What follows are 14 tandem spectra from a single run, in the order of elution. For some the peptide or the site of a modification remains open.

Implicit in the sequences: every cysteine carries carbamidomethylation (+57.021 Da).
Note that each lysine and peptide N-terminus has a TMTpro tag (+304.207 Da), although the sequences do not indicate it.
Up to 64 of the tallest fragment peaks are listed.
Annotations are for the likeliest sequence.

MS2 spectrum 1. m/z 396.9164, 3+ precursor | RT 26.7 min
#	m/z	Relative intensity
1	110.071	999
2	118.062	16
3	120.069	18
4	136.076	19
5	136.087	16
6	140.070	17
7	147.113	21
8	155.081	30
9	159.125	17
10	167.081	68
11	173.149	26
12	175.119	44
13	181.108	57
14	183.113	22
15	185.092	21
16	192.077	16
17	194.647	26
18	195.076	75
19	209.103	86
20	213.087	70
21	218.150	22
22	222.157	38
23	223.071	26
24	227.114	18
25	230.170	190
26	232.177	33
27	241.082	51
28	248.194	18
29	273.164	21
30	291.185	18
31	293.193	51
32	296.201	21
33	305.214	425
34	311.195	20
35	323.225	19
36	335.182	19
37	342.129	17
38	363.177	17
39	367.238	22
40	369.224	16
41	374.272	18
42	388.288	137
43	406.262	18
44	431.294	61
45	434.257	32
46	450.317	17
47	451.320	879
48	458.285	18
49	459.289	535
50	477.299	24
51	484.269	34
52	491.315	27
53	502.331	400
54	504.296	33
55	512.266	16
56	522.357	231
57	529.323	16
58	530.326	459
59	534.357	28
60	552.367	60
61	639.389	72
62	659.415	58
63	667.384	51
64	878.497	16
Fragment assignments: none made
Candidate sequences: no reliable match

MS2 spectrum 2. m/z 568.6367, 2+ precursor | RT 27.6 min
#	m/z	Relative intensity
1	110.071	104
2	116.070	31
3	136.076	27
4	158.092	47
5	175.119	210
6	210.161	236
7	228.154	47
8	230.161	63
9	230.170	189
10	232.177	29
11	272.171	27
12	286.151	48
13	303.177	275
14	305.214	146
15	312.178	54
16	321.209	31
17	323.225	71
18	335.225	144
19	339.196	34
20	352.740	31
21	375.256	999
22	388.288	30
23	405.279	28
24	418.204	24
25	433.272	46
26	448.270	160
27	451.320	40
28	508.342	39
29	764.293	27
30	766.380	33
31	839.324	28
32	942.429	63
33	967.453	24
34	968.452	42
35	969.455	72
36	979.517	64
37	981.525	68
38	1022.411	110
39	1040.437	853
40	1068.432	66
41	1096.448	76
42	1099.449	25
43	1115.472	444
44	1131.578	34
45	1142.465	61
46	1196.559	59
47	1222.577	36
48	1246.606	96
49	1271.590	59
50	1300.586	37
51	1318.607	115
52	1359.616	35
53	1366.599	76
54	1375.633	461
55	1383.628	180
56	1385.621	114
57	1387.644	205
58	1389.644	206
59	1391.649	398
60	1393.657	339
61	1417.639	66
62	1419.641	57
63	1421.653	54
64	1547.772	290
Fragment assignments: none made
Candidate sequences: none found

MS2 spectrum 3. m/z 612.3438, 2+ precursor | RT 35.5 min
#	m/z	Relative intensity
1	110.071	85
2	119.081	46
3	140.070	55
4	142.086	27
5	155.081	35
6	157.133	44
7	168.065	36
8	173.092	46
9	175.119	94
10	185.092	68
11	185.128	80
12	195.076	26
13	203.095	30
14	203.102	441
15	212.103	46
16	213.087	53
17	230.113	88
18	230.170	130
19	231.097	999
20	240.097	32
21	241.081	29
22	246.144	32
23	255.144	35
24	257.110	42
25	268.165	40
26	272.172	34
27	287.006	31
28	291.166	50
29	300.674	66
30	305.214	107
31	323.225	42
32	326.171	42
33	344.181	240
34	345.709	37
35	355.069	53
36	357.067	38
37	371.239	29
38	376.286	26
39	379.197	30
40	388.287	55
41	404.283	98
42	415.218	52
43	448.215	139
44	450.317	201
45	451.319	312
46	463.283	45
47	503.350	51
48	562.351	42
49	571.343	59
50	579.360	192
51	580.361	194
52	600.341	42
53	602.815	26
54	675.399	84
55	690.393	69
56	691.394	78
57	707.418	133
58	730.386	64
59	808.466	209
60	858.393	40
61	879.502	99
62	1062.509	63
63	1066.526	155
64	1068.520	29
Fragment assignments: none made
Candidate sequences: no confident match

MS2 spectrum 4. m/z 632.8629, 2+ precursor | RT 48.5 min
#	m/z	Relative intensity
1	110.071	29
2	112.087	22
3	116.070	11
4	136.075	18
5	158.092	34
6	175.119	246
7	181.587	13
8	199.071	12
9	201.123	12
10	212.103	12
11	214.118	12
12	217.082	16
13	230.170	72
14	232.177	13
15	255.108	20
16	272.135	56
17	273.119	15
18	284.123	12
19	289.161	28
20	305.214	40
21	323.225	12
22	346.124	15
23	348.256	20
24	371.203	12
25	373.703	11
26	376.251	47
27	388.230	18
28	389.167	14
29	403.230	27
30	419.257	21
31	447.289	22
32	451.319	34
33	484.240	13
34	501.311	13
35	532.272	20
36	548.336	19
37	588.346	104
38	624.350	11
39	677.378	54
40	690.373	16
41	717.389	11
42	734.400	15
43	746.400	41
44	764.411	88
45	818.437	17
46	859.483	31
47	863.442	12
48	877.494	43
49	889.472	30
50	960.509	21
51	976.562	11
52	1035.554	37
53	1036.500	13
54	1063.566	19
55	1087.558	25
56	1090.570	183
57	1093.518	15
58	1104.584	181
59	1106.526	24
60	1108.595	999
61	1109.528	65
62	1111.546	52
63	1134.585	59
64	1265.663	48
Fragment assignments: none made
Candidate sequences: no confident match

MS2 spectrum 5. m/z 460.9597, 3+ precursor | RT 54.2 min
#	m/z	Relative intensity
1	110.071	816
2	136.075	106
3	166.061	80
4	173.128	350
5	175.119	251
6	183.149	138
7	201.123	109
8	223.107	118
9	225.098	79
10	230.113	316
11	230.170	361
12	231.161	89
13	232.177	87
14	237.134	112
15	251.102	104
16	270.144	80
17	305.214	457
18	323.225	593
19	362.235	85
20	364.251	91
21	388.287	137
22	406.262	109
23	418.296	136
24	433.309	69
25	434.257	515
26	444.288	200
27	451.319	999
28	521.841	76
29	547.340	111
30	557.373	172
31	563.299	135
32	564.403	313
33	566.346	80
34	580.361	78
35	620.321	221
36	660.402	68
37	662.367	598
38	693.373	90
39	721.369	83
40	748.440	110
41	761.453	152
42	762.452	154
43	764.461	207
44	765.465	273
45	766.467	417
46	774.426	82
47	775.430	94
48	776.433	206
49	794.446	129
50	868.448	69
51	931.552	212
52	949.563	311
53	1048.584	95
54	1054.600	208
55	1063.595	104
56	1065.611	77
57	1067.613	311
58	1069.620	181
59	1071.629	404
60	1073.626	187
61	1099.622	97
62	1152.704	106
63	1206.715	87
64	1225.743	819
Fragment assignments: none made
Candidate sequences: no reliable match

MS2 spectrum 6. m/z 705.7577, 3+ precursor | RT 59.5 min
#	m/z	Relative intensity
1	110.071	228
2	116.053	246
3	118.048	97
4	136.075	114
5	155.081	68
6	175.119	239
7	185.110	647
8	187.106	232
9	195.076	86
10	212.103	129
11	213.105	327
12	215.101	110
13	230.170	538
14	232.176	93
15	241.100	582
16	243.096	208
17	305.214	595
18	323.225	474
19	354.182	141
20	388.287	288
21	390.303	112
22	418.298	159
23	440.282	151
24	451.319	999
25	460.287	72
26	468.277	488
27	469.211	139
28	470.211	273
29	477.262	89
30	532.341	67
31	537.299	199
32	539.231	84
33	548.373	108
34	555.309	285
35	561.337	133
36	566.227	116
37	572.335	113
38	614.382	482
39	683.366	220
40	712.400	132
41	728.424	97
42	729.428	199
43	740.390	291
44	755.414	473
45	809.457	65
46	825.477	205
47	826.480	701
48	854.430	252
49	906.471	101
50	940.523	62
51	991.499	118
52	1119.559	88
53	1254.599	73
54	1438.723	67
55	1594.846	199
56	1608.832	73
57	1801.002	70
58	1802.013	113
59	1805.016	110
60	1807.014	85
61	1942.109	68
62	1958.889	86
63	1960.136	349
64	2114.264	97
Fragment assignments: none made
Candidate sequences: no reliable match

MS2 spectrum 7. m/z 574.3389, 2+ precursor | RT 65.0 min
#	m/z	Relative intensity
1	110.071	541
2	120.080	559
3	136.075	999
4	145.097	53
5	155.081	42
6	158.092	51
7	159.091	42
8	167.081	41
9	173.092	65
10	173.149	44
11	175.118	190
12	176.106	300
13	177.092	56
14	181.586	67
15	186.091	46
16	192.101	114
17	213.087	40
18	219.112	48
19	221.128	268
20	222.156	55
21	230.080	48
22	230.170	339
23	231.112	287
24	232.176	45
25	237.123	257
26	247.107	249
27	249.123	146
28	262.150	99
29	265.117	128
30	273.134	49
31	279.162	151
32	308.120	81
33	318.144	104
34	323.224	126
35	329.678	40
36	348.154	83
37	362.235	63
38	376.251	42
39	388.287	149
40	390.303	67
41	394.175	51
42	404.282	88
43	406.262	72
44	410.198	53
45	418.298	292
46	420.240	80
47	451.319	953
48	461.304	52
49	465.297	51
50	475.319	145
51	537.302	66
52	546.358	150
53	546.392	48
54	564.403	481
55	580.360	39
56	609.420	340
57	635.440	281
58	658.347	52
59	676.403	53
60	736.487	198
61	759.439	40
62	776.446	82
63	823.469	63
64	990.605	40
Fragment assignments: none made
Candidate sequences: unassigned

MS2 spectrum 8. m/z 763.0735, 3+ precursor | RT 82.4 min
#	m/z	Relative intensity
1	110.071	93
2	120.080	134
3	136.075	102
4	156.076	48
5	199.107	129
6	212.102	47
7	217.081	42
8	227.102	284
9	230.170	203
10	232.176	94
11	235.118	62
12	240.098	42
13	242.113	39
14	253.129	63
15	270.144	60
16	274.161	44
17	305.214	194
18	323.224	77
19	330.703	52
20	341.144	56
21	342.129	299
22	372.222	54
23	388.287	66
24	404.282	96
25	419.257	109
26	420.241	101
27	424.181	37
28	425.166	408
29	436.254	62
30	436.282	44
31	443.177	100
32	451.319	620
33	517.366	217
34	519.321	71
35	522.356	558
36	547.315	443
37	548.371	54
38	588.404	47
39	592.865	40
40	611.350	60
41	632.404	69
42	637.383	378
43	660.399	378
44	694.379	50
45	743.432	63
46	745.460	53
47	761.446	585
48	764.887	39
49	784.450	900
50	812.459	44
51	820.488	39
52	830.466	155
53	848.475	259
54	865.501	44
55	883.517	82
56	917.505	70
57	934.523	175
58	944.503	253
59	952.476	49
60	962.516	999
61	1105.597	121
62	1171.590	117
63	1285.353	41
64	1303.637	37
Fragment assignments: none made
Candidate sequences: not identified

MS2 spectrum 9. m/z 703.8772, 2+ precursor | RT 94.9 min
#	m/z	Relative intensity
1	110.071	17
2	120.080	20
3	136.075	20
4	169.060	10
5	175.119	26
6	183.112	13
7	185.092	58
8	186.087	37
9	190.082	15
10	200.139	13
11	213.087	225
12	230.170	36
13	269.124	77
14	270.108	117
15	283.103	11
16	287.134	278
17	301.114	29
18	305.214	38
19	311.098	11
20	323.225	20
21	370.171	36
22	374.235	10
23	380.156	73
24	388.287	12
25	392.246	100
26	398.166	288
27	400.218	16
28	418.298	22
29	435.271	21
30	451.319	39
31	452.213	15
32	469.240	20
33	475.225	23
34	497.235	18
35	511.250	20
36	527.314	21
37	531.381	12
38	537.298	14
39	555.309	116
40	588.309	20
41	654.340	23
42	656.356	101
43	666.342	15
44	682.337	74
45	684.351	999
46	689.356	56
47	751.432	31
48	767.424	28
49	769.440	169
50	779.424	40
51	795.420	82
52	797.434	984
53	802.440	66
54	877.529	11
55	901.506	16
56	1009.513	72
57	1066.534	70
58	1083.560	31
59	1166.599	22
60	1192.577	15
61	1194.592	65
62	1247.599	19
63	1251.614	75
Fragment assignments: none made
Candidate sequences: no confident match

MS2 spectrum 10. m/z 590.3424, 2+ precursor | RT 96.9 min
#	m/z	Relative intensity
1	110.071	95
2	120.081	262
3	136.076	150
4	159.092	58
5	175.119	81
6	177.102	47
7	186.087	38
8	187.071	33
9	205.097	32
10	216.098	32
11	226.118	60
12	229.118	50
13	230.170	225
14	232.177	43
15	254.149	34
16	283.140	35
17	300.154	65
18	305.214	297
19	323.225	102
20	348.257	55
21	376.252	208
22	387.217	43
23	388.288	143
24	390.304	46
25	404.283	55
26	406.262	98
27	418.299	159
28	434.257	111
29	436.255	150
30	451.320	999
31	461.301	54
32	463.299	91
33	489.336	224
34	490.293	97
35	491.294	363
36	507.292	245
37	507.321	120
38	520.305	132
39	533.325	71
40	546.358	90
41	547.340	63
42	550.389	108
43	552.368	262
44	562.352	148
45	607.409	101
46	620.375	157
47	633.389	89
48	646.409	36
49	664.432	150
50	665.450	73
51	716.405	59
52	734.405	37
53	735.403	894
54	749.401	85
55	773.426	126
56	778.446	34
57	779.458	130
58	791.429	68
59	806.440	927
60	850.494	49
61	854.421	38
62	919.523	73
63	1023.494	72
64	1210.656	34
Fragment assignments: none made
Candidate sequences: not identified

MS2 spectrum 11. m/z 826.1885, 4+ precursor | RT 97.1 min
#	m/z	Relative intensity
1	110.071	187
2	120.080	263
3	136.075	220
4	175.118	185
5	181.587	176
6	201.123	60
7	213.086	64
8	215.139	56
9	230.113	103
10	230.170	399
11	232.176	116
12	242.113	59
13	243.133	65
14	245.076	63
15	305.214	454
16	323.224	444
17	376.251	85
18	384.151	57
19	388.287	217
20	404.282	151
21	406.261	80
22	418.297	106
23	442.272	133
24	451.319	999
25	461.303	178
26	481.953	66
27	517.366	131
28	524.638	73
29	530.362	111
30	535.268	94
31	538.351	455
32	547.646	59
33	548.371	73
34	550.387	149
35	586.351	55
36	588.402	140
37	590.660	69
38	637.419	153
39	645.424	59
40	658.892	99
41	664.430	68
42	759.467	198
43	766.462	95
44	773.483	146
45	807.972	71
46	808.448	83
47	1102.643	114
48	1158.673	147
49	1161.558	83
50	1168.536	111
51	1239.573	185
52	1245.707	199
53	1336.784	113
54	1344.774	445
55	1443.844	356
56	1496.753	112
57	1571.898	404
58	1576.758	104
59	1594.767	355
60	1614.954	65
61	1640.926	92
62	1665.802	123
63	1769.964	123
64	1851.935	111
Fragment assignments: none made
Candidate sequences: unidentified

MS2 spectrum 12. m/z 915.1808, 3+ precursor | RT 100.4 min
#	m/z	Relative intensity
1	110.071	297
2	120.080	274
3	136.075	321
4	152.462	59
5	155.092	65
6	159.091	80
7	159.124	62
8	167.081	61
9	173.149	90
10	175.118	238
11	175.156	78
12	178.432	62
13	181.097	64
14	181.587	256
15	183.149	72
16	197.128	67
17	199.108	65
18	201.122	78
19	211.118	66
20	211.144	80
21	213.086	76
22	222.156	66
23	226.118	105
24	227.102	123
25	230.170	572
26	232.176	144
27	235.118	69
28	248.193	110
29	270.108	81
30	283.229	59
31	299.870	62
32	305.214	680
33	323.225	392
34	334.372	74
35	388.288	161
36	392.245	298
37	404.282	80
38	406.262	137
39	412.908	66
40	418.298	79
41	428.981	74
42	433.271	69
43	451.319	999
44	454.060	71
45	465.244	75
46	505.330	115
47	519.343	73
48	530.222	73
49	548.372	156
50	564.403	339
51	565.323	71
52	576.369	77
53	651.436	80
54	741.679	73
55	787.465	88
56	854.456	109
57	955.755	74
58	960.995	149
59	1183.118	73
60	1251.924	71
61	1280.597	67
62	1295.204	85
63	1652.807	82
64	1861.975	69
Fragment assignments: none made
Candidate sequences: unknown

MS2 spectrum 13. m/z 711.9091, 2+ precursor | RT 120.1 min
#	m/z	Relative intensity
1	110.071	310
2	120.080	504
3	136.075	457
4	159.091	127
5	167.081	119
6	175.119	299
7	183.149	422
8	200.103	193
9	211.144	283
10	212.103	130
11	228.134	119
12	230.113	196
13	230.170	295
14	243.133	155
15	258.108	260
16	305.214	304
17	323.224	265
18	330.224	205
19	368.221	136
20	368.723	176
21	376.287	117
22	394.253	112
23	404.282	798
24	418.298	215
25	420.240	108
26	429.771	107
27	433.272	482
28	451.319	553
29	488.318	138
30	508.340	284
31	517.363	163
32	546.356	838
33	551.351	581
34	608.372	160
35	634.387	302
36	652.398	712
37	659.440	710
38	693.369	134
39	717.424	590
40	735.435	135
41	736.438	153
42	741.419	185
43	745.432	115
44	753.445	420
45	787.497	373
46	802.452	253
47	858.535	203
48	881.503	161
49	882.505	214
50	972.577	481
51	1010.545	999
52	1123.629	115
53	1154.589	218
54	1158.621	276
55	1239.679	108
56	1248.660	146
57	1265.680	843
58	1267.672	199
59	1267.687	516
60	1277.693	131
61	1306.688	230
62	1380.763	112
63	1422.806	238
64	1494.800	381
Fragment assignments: y1 +R at 175.12, y4 +SIL at 488.32, b3 +WMA at 693.37, p at 1422.81, Imm-W at 159.09, whole tag at 305.21
Candidate sequences: {"WMALESILR": "45%"}

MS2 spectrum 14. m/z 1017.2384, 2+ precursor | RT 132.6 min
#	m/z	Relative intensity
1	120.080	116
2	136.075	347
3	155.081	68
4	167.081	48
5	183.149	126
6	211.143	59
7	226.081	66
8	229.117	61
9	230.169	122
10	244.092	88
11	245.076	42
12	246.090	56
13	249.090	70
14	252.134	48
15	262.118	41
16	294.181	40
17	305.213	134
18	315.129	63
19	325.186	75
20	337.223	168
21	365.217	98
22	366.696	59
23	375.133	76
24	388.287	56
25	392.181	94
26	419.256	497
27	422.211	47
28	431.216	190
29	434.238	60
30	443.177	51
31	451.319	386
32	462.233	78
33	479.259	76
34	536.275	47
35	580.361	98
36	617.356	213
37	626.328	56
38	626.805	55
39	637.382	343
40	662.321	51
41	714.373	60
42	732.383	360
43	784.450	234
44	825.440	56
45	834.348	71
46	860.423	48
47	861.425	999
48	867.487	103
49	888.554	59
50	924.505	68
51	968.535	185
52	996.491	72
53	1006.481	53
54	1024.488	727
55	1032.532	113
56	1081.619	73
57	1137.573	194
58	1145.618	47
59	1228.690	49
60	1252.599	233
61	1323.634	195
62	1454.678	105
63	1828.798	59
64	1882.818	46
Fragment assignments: none made
Candidate sequences: not identified

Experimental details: Sample: Mus musculus. Sample details: material: chondrocytes; extract: total protein (unenriched); fraction: 09. The proteins underwent trypsin digestion. Instrument used: Orbitrap Fusion Lumos.